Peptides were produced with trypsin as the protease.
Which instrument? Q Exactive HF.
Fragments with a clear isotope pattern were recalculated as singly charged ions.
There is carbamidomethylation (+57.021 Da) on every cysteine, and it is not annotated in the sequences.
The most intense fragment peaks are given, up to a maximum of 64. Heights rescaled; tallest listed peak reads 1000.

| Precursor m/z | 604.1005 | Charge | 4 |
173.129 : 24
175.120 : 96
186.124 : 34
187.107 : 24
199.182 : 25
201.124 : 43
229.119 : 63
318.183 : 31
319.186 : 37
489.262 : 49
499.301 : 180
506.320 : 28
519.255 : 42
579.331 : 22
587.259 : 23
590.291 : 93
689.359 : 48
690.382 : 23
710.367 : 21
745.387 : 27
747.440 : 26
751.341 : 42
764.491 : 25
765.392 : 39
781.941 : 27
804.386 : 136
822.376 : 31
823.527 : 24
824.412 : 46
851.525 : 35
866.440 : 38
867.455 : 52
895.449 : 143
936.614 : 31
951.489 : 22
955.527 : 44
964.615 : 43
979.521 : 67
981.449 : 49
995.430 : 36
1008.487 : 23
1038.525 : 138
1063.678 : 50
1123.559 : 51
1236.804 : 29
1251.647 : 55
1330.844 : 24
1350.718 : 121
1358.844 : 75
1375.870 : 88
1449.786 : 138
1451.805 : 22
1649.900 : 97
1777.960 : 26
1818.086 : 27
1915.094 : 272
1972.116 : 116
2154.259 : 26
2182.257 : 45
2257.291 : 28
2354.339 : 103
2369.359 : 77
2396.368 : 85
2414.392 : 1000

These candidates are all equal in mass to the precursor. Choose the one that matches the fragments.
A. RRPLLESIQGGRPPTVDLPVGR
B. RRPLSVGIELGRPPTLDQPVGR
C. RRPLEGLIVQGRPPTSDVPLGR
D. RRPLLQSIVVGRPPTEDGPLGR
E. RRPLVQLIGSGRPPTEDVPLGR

Choice D (RRPLLQSIVVGRPPTEDGPLGR). Matched ions (b and y): 4 for A, 3 for B, 5 for C, 18 for D and 5 for E.

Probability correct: 0.99
Peak identities:
b17 1915.094
y5 499.301
y10 1038.525
y14 1449.786
y13 1350.718
b18 1972.116
y16 1649.900
y1 175.120
b12 1375.870
b12-NH3 1358.844
y12 1251.647
b9 1063.678
b20 2182.257
b8 964.615
b7 851.525
a8 936.614
y21 2257.291
b4-NH3 506.320
y15^2+ 781.941
a20 2154.259
y17 1777.960
b6 764.491
a7 823.527